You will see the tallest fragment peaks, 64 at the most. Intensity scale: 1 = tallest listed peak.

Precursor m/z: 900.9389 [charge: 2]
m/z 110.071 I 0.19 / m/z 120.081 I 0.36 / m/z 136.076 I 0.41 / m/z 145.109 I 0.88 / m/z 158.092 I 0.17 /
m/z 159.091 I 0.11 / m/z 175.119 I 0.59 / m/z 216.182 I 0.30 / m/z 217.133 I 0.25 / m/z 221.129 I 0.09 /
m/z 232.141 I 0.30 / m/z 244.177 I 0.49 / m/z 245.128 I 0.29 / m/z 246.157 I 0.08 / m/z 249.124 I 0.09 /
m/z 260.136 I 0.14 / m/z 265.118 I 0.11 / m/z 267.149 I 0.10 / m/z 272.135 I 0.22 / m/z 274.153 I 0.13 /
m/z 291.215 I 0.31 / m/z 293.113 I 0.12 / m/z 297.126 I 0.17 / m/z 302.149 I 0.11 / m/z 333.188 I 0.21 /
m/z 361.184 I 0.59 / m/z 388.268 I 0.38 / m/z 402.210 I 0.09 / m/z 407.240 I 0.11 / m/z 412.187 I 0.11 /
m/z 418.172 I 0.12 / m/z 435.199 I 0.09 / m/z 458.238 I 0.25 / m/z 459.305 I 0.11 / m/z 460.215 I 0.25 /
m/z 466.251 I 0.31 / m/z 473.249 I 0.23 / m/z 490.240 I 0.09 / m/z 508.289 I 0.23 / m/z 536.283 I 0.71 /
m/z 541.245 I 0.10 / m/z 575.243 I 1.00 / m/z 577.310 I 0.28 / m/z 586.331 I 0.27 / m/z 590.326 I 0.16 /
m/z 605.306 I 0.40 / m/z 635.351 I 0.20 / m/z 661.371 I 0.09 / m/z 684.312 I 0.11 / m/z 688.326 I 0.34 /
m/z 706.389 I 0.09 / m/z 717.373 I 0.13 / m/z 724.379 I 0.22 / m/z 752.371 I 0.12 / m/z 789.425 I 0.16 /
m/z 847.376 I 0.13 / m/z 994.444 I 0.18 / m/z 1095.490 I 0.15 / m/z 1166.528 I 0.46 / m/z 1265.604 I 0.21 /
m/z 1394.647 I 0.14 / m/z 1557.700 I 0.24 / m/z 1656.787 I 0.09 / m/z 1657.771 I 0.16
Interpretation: (itraq4)-VYEVATFYTMYNR, probability 99%
Molecular formula: C81[13C]3H121N18[15N]O23S
Theoretical neutral mass: 1799.8674 Da
Bonds covered: 9 of 12
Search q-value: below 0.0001
Labelled peaks:
175.119: y1
684.312: y5
847.376: y6
994.444: y7
1095.490: y8
1166.528: y9
1265.604: y10
1394.647: y11
1557.700: y12
244.177: b1
407.240: b2
536.283: b3
635.351: b4
706.389: b5
158.092: y1-NH3
272.135: y2-NH3
435.199: y3-NH3
789.425: b6-H2O
216.182: a1
508.289: a3
412.187: int TFY
120.081: Imm-F
136.076: Imm-Y
145.109: whole tag

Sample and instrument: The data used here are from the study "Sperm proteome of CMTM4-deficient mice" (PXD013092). The sample was taken from Mus musculus. Sample details: material: sperm; itraq mix: Cmtm4 knockout and wild type. Cleaved with trypsin. Spectrometer: Q Exactive.